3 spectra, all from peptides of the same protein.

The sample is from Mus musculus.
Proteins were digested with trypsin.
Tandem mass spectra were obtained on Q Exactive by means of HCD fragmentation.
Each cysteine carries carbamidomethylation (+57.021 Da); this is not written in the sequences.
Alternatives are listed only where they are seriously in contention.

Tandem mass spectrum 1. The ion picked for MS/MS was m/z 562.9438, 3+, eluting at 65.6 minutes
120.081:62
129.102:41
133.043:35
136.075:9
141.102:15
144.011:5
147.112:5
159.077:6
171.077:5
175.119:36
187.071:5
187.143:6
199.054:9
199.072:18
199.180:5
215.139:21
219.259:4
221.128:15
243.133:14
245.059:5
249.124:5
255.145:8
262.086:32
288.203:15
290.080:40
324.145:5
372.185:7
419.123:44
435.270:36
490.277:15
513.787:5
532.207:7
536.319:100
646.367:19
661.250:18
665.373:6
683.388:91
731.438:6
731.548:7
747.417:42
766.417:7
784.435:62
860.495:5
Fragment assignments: 175.119 = y1 +R | 288.203 = y2 +L | 435.270 = y3 +F | 536.319 = y4 +T | 683.388 = y5 +F | 784.435 = y6 +T | 513.787 = y7(2+) +K[+114.0429] | 290.080 = b2 +CE | 419.123 = b3 +E | 532.207 = b4 +L | 661.250 = b5 +E | 665.373 = y5-H2O | 766.417 = y6-H2O | 133.043 = a1 | 262.086 = a2 | 215.139 = int EL-CO | 221.128 = int TF-CO | 243.133 = int EL | 249.124 = int TF | 372.185 = int EK[+114.0429] | 120.081 = immonium F
Likeliest peptide: CEELEK[+114.0429]TFTFLR, 0.99

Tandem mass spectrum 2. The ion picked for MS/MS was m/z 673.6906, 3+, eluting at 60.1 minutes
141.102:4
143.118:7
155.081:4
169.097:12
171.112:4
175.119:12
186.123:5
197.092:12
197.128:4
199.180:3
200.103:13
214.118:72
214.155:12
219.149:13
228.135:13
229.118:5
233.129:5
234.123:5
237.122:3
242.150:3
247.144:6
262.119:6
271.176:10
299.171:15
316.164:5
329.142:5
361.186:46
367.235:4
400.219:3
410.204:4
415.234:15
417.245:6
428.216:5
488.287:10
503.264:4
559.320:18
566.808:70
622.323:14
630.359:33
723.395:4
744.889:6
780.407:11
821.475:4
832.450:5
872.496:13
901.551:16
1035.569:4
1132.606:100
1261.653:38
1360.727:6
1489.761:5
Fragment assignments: 175.119 = y1 +R | 417.245 = y3 +LE | 488.287 = y4 +A | 559.320 = y5 +A | 630.359 = y6 +A | 872.496 = y7 +K[+114.0429] | 1035.569 = y8 +Y | 1132.606 = y9 +P | 566.808 = y9(2+) | 1261.653 = y10 +E | 1360.727 = y11 +V | 744.889 = y13(2+) +GA | 780.407 = y14(2+) +A | 214.118 = b2 +VN | 361.186 = b3 +F | 400.219 = y3-NH3 | 622.323 = y10-H2O(2+) | 197.092 = b2-NH3 | 186.123 = a2 | 143.118 = int VA-CO | 171.112 = int VA | 200.103 = int AGA | 219.149 = int FV-CO | 228.135 = int VAG | 229.118 = int VE | 234.123 = int NF-CO | 247.144 = int FV | 262.119 = int NF | 299.171 = int VAGA | 503.264 = int PYK[+114.0429]
Likeliest peptide: VNFVAGAVEPYK[+114.0429]AAALER, 0.99

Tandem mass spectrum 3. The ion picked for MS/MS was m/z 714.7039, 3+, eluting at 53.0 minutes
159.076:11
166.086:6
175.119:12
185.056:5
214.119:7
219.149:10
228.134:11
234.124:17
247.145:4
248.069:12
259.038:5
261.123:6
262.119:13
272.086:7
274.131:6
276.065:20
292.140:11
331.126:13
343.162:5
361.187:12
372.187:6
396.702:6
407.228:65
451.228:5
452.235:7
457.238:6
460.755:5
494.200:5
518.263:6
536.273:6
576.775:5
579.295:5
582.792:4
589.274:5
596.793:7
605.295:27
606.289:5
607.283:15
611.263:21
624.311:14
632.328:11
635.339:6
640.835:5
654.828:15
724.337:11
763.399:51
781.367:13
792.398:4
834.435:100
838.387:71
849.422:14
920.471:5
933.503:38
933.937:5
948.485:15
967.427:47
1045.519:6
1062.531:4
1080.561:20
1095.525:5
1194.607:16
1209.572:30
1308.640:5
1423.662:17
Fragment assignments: 407.228 = y3 +PYK | 536.273 = y4 +E | 635.339 = y5 +V | 763.399 = y7 +GA | 834.435 = y8 +A | 933.503 = y9 +V | 1080.561 = y10 +F | 1194.607 = y11 +N | 292.140 = b3 +GPH | 494.200 = b5 +SD | 607.283 = b6 +L | 849.422 = b7 +K[+114.0429] | 948.485 = b8 +V | 1062.531 = b9 +N | 605.295 = b10(2+) +F | 654.828 = b11(2+) +V | 518.263 = y4-H2O | 274.131 = b3-H2O | 589.274 = b6-H2O | 1045.519 = b9-NH3 | 596.793 = b10-NH3(2+) | 214.119 = int VN | 219.149 = int FV-CO | 228.134 = int VAG | 234.124 = int NF-CO | 247.145 = int FV | 261.123 = int PY | 262.119 = int NF | 361.187 = int VNF | 792.398 = int PHSDLK[+114.0429]
Likeliest peptide: GPHSDLK[+114.0429]VNFVAGAVEPYK, 0.99

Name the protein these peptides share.
V-type proton ATPase subunit a (Tcirg1, Q91W06).

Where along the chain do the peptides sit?
CEELEKTFTFLR (58-69), GPHSDLKVNFVAGAVEPYK (161-179), VNFVAGAVEPYKAAALER (168-185).

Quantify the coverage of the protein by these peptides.
37 of 834 residues, which is 4%.